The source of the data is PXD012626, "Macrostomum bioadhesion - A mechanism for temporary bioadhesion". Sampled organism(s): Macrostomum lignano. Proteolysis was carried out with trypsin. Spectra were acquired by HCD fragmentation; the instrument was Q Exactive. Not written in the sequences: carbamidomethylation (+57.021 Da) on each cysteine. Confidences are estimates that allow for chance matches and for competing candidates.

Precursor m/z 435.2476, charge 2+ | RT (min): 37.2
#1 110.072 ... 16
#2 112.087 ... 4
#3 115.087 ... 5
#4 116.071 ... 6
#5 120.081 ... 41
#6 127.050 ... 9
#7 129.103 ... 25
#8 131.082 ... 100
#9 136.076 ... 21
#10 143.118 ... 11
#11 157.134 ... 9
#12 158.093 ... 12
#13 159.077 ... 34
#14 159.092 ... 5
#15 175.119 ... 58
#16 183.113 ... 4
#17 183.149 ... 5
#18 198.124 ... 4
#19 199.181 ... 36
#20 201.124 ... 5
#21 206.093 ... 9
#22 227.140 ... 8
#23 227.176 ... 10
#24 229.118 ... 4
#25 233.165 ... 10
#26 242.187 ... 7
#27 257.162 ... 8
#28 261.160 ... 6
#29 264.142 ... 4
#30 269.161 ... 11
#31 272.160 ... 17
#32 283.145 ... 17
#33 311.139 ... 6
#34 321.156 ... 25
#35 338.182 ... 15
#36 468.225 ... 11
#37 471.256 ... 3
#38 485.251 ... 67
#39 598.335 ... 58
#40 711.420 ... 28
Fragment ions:
mz,ion
175.119,y1 +R
338.182,y2 +Y
485.251,y3 +F
598.335,y4 +I
711.420,y5 +L
159.077,b2 +SA
272.160,b3 +L
158.093,y1-NH3
321.156,y2-NH3
468.225,y3-NH3
131.082,a2
199.181,int. LI-CO
227.176,int. LI
233.165,int. IF-CO
261.160,int. IF
283.145,int. FY-CO
311.139,int. FY
112.087,imm(R-NH3)
120.081,imm(F)
136.076,imm(Y)
Possible peptides: {"SALIFYR": "95%"}
Mods: none